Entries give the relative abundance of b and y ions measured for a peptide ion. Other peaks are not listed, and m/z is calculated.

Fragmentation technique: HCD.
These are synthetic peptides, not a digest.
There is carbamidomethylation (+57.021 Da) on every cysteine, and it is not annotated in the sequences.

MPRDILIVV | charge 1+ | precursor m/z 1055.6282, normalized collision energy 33
<pre>
[385.202] 0.495 = b_3
[500.229] 1.000 = b_4
[613.313] 0.394 = b_5
[726.397] 0.485 = b_6
[827.535] 0.768 = y_7
[839.481] 0.545 = b_7
[938.549] 0.899 = b_8
</pre>

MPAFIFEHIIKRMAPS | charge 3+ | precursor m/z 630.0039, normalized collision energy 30
<pre>
[106.050] 0.030 = y_1
[203.103] 0.596 = y_2
[229.101] 0.091 = b_2
[274.140] 0.020 = y_3
[300.138] 0.162 = b_3
[447.206] 0.030 = b_4
[458.276] 0.050 = y_8^2+
[487.234] 0.061 = b_8^2+
[526.805] 0.101 = y_9^2+
[561.281] 0.061 = y_5
[591.327] 0.020 = y_10^2+
[664.861] 0.242 = y_11^2+
[689.376] 0.111 = y_6
[721.403] 0.303 = y_12^2+
[742.416] 0.040 = b_12^2+
[794.937] 0.555 = y_13^2+
[802.460] 0.222 = y_7
[830.456] 0.707 = y_14^2+
[843.455] 0.050 = b_14^2+
[878.982] 1.000 = y_15^2+
[915.544] 0.121 = y_8
[1052.603] 0.071 = y_9
[1181.646] 0.030 = y_10
[1328.714] 0.030 = y_11
</pre>

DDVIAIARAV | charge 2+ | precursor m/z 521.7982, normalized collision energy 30
<pre>
[118.086] 0.030 = y_1
[189.123] 0.030 = y_2
[231.061] 0.220 = b_2
[330.130] 0.580 = b_3
[345.224] 0.060 = y_3
[357.237] 0.010 = y_7^2+
[416.262] 0.250 = y_4
[443.214] 0.110 = b_4
[514.251] 0.080 = b_5
[529.346] 0.380 = y_5
[600.383] 1.000 = y_6
[713.467] 0.560 = y_7
[812.535] 0.040 = y_8
[854.473] 0.030 = b_8
</pre>

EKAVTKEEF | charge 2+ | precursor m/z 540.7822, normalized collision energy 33
<pre>
[166.086] 0.667 = y_1
[258.145] 0.479 = b_2
[329.182] 0.333 = b_3
[428.250] 0.229 = b_4
[476.261] 0.458 = y_8^2+
[529.298] 0.333 = b_5
[552.266] 0.542 = y_4
[653.314] 1.000 = y_5
[752.383] 0.583 = y_6
[915.478] 0.104 = b_8
</pre>

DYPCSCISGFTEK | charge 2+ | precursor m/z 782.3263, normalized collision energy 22
<pre>
[279.098] 0.020 = b_2
[643.281] 1.000 = y_11^2+
[668.325] 0.030 = y_6
[724.813] 0.010 = y_12^2+
[941.440] 0.010 = y_8
[1028.472] 0.040 = y_9
[1188.502] 0.030 = y_10
[1285.555] 0.080 = y_11
</pre>

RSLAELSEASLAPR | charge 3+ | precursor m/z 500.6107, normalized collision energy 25
<pre>
[175.119] 0.040 = y_1
[228.650] 0.030 = y_4^2+
[272.172] 0.220 = y_2
[279.156] 0.030 = b_5^2+
[307.685] 0.050 = y_6^2+
[335.698] 0.090 = b_6^2+
[343.209] 0.620 = y_3
[357.224] 0.030 = b_3
[372.206] 0.010 = y_7^2+
[379.214] 0.140 = b_7^2+
[415.722] 0.030 = y_8^2+
[428.262] 0.100 = b_4
[443.735] 0.100 = b_8^2+
[456.293] 0.470 = y_4
[472.264] 0.010 = y_9^2+
[479.254] 0.120 = b_9^2+
[522.770] 0.080 = b_10^2+
[543.325] 1.000 = y_5
[557.304] 0.710 = b_5
[614.362] 0.690 = y_6
[670.388] 0.580 = b_6
[743.405] 0.220 = y_7
[757.420] 0.240 = b_7
[830.437] 0.170 = y_8
[886.463] 0.380 = b_8
[957.500] 0.090 = b_9
[1044.532] 0.070 = b_10
</pre>